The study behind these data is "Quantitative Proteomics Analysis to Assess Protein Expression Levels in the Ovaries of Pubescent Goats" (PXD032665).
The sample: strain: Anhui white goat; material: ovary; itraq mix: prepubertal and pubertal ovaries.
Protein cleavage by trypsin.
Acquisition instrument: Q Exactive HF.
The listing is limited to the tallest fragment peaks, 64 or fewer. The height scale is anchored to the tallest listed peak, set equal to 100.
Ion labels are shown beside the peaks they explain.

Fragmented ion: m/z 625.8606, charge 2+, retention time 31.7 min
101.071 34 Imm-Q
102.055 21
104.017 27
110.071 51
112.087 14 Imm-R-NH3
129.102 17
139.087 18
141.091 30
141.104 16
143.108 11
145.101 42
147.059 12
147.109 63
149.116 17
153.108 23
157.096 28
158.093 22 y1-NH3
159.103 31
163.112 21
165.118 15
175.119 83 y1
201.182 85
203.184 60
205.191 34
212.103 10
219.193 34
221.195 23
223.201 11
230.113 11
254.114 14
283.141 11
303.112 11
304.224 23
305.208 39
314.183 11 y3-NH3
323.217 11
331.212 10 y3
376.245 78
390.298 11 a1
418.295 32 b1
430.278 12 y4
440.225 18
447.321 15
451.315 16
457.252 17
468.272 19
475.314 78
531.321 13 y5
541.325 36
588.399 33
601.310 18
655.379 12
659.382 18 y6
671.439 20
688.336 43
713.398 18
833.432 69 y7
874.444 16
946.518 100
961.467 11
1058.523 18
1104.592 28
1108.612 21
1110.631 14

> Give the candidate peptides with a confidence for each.
(+304.21)-IC(+71.04)QTVGVR
Chance of being right: 0.85

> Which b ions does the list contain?
b1.

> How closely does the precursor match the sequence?
The deviation from the calculated m/z of 625.8632 is -4.2 ppm.